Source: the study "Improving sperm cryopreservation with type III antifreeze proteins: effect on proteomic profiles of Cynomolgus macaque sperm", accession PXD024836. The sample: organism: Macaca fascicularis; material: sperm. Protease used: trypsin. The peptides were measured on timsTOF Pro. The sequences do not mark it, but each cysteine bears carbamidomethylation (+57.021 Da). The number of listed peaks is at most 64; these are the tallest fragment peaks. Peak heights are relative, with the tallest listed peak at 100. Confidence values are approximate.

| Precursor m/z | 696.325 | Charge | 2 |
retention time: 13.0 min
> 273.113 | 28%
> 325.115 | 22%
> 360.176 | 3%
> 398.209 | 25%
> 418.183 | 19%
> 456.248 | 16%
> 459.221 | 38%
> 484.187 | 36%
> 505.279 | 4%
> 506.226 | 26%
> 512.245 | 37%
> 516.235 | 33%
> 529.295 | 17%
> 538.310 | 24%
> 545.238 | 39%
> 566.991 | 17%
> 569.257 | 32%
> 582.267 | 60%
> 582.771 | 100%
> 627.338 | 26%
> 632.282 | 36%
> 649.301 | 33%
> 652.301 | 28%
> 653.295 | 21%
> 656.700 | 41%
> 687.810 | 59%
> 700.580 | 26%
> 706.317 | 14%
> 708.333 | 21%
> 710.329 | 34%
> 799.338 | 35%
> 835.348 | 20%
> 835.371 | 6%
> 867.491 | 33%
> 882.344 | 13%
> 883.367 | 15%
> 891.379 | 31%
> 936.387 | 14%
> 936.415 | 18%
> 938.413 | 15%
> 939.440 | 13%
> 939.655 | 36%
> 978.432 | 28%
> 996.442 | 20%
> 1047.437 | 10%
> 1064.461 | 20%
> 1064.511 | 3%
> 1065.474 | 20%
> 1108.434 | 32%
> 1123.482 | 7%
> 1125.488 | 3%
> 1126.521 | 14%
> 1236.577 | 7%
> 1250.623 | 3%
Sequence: LDVGATEGHDLQH
Chance of being right: 0.98
Mods: none | Elemental formula: C58H90N18O22 | Share of listed intensity explained: 25% | Observed mass: 1390.635 Da | Specificity: one end was not made by the enzyme
Interpreted peaks:
ion	m/z
y7(2+)	418.183
b5	456.248
y4	512.245
y11(2+)	582.267
y5-17	632.282
y5	649.301
prec-17(2+)	687.810
y6	706.317
y7	835.371
y8	936.415
y10-17	1047.437
y10	1064.461
b12	1236.577